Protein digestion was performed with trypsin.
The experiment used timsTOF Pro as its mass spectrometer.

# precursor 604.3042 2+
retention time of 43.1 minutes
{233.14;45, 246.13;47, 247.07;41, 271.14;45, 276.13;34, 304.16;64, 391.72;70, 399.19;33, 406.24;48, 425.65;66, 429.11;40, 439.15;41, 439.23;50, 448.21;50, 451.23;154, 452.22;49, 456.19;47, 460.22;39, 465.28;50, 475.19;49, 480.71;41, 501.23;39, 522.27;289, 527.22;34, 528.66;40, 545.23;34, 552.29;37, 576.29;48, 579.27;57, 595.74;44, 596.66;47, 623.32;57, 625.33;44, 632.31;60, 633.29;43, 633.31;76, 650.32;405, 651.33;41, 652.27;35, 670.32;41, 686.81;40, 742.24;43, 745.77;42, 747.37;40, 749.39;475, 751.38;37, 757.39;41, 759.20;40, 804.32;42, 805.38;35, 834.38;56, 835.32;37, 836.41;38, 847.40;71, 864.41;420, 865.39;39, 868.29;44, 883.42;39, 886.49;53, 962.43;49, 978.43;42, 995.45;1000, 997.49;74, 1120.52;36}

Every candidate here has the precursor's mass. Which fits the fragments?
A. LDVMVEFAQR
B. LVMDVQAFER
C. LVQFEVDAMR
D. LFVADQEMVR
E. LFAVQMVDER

Choice B, LVMDVQAFER.

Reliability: secure
Fragment annotation: 304.16: y2; 451.23: y3; 522.27: y4; 650.32: y5; 749.39: y6; 864.41: y7; 995.45: y8; 757.39: b7; 632.31: y5-H2O; 633.29: y5-NH3; 847.40: y7-NH3; 978.43: y8-NH3; 247.07: internal-MD